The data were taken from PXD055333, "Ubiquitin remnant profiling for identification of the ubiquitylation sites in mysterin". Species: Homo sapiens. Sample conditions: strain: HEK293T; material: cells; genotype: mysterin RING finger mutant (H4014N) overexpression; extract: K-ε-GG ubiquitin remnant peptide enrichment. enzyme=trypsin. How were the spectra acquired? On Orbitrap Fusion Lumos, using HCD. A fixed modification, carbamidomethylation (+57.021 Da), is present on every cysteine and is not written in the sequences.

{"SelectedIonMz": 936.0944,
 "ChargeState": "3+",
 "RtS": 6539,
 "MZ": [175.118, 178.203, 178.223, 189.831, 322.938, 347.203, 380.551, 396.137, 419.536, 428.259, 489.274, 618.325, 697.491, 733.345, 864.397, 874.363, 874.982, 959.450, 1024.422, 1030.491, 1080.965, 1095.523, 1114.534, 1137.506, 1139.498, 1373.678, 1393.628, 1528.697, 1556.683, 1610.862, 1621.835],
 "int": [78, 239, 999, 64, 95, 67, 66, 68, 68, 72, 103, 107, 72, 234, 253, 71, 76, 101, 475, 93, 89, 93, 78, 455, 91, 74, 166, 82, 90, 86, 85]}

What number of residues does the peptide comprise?
22 residues.

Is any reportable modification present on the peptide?
Reportable modification: yes; cyclisation to pyroglutamate on the N-terminus and a diglycine remnant of ubiquitin on K4.

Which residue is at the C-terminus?
R, arginine.

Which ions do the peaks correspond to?
y1 +R 175.118
y4 +SNL 489.274
y5 +E 618.325
y6 +D 733.345
y7 +M 864.397
y8 +C 1024.422
y9 +L 1137.506
y12 +DYI 1528.697
b7 959.450
b8 +A 1030.491
b11 +TFD 1393.628
b12 +Y 1556.683

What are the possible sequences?
(pyro)-QITK(gg)EDFATFDYILCMDESNLR [0.99]

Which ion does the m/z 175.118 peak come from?
You are looking at y1 at m/z 175.118, which corresponds to the last residue (R), charge 1+.

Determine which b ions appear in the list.
b7, b8, b11 and b12.

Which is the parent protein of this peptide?
Low molecular weight phosphotyrosine protein phosphatase (ACP1, P24666), residues 77 to 98.

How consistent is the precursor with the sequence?
The deviation from the calculated m/z of 936.0948 is -0.4 ppm.